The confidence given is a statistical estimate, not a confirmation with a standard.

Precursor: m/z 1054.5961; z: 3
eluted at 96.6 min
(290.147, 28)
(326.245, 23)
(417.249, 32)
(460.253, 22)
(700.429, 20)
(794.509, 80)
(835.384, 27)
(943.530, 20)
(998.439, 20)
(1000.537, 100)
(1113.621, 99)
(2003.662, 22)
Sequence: VLLIQNLPSGTTEQLLSQILGNEALVEIR 90%
Formula: C140H241N37O45
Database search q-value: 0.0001
Source protein: U1 small nuclear ribonucleoprotein A (MUD1, P32605)
Residues: 228-256
Taxon: Saccharomyces cerevisiae
Measured neutral mass: 3160.766 Da
Residues the ladder does not order: V1-L3, I4-L7, P8-I19, N22-E23, A24-V26, E27-R29
Fragment matches:
b3 326.245
y3 417.249
y6 700.429
b7 794.509
y8 943.530
y9 1000.537
y10 1113.621

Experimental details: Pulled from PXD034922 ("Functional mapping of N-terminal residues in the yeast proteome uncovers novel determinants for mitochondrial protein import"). The sample was sourced from Saccharomyces cerevisiae. Sample details: strain: BY4741; material: cells; genotype: ARD1-protein A tagged; treatment: bait Ard1p (NatA); extract: IgG affinity purification of translating ribosomes (sel-TRAP). The protein sample was treated with trypsin for digestion. Note that the data were acquired on Q Exactive with HCD fragmentation.